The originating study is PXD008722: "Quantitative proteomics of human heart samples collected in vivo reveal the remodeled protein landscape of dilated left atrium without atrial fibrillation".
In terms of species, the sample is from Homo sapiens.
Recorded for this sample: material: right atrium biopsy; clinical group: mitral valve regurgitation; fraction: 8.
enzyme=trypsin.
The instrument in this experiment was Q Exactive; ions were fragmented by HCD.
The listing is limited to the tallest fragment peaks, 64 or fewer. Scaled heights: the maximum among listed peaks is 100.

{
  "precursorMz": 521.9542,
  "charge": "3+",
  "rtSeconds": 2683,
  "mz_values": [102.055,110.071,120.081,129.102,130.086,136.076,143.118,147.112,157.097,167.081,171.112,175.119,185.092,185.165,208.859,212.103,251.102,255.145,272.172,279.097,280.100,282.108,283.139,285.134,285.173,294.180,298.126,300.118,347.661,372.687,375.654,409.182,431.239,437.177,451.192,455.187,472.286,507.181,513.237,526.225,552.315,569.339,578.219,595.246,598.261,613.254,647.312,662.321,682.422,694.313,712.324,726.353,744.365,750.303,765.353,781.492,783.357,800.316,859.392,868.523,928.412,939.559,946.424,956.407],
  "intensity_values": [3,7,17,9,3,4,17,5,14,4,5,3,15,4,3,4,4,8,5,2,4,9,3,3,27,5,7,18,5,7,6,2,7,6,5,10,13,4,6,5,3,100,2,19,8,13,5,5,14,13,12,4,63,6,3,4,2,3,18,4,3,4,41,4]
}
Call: AVPGGAGDASVLPSLPR, secure, 99%
Matched intensity: 36% | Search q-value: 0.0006 | Protein: Regulator of microtubule dynamics protein 3 (RMDN3, Q96TC7) | Protein positions: 68-84 | Organism: Homo sapiens | Stretches of unproven order: A1-V2, P3-D8, S14-L15
Assigned peaks:
143.118  a(2)
171.112  b(2)
175.119  y(1)
212.103  int(PGG)
255.145  y(2)-NH3
272.172  y(2)
283.139  int(PGGA)
285.173  y(5)++
455.187  int(PGGAGD)
472.286  y(4)
552.315  y(5)-NH3
569.339  y(5)
682.422  y(6)
765.353  b(10)-H2O
781.492  y(7)
783.357  b(10)
868.523  y(8)
939.559  y(9)